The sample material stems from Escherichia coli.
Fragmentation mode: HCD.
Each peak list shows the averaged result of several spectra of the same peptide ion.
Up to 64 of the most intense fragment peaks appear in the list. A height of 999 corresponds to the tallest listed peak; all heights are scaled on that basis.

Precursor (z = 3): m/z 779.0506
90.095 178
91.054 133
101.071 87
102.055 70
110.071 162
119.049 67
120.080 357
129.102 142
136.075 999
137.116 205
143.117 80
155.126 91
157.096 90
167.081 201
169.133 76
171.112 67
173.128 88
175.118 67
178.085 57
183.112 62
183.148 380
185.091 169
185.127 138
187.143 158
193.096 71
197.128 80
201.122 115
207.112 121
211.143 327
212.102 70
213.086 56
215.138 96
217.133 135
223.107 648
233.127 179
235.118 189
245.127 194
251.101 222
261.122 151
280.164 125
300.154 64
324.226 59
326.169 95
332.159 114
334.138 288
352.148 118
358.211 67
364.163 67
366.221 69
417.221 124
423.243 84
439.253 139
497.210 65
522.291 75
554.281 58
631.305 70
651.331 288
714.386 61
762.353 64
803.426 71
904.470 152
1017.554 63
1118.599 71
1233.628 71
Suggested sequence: SYTLPSLPYAYDALEPHFDK[Label:13C(6)15N(2)], very likely, 90%
Modifications: a heavy SILAC label on K20; Elemental formula: C104[13C]6H155N21[15N]2O33; Theoretical neutral mass: 2334.1300 Da; Backbone bonds with an ion: 6 of 19; Taxon: Escherichia coli
Peak identities:
90.095 178 ?
91.054 133 ?
101.071 87 ?
102.055 70 imm E
110.071 162 imm H
119.049 67 ?
120.080 357 imm F
129.102 142 ?
136.075 999 imm Y
137.116 205 y(1)-H2O
143.117 80 ?
155.126 91 y(1)
157.096 90 ?
167.081 201 ?
169.133 76 ?
171.112 67 ?
173.128 88 ?
175.118 67 ?
178.085 57 ?
183.112 62 ?
183.148 380 ?
185.091 169 ?
185.127 138 ?
187.143 158 ?
193.096 71 ?
197.128 80 ?
201.122 115 ?
207.112 121 ?
211.143 327 ?
212.102 70 ?
213.086 56 ?
215.138 96 ?
217.133 135 ?
223.107 648 a(2)
233.127 179 ?
235.118 189 ?
245.127 194 ?
251.101 222 b(2)
261.122 151 ?
280.164 125 ?
300.154 64 internal DAL
324.226 59 ?
326.169 95 y(5)++
332.159 114 internal PYA
334.138 288 b(3)-H2O
352.148 118 b(3)
358.211 67 ?
364.163 67 internal EPH
366.221 69 ?
417.221 124 y(3)
423.243 84 ?
439.253 139 ?
497.210 65 internal PHFD
522.291 75 ?
554.281 58 y(4)
631.305 70 b(6)-H2O
651.331 288 y(5)
714.386 61 ?
762.353 64 ?
803.426 71 ?
904.470 152 ?
1017.554 63 ?
1118.599 71 ?
1233.628 71 ?